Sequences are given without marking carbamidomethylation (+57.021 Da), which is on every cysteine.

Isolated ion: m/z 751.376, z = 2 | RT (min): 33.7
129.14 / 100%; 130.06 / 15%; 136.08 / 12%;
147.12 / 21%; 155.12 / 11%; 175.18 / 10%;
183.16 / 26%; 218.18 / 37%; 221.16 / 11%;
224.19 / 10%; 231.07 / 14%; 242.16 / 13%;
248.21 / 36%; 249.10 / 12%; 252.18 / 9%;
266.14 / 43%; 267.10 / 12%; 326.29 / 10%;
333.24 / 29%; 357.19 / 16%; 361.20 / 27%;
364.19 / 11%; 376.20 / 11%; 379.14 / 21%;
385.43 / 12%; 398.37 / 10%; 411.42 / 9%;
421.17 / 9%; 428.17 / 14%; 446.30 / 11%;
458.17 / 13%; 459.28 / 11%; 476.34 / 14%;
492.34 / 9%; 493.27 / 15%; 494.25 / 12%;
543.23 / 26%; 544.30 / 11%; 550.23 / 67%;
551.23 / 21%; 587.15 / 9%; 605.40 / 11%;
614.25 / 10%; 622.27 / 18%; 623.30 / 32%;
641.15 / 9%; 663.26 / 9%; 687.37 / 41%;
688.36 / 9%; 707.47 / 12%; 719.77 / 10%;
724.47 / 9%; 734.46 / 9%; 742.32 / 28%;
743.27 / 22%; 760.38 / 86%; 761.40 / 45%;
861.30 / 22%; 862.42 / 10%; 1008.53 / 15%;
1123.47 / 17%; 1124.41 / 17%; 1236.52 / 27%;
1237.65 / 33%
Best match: HKLDFTPIGCDAK
How sure: 99%
Mods: only the fixed ones
Elemental formula: C66H104N18O20S
Calculated monoisotopic mass: 1500.7395 Da
Bond coverage: 11 of 12
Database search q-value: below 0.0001
Protein's organism: Homo sapiens
Neutral mass: 1500.737 Da
Order not shown by the fragments: H1-K2
Peak annotations:
129.14 / 100% y_1-H2O; 130.06 / 15% ?; 136.08 / 12% ?;
147.12 / 21% y_1; 155.12 / 11% ?; 175.18 / 10% ?;
183.16 / 26% ?; 218.18 / 37% y_2; 221.16 / 11% ?;
224.19 / 10% ?; 231.07 / 14% ?; 242.16 / 13% ?;
248.21 / 36% b_2-H2O; 249.10 / 12% ?; 252.18 / 9% ?;
266.14 / 43% b_2; 267.10 / 12% ?; 326.29 / 10% ?;
333.24 / 29% y_3; 357.19 / 16% ?; 361.20 / 27% b_3-H2O;
364.19 / 11% ?; 376.20 / 11% ?; 379.14 / 21% b_3;
385.43 / 12% ?; 398.37 / 10% ?; 411.42 / 9% ?;
421.17 / 9% ?; 428.17 / 14% ?; 446.30 / 11% ?;
458.17 / 13% ?; 459.28 / 11% ?; 476.34 / 14% b_4-H2O;
492.34 / 9% ?; 493.27 / 15% y_4; 494.25 / 12% ?;
543.23 / 26% ?; 544.30 / 11% ?; 550.23 / 67% y_5;
551.23 / 21% y_5 13C; 587.15 / 9% ?; 605.40 / 11% ?;
614.25 / 10% ?; 622.27 / 18% ?; 623.30 / 32% b_5-H2O;
641.15 / 9% b_5; 663.26 / 9% y_6; 687.37 / 41% ?;
688.36 / 9% ?; 707.47 / 12% ?; 719.77 / 10% ?;
724.47 / 9% b_6-H2O; 734.46 / 9% ?; 742.32 / 28% ?;
743.27 / 22% ?; 760.38 / 86% y_7; 761.40 / 45% y_7 13C;
861.30 / 22% y_8; 862.42 / 10% y_8 13C; 1008.53 / 15% y_9;
1123.47 / 17% y_10; 1124.41 / 17% ?; 1236.52 / 27% y_11;
1237.65 / 33% ?

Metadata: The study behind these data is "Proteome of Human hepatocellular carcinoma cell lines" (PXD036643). Source organism: Homo sapiens. Proteomic profiling of nine commonly used hepatocellular carcinoma cell lines, with each cell line's digest fractionated by high-pH reversed-phase chromatography into six fractions and analysed by data-dependent LC-MS/MS. The aim is a proteome overview of the cell lines and a spectral library for DIA quantification. The runs here are the six fractions of one replicate of the HCCLM3 cell line. Digested with trypsin. Spectra were acquired by HCD fragmentation; the instrument was Q Exactive HF. Fragments were measured at unit resolution, so match them within 0.5 m/z.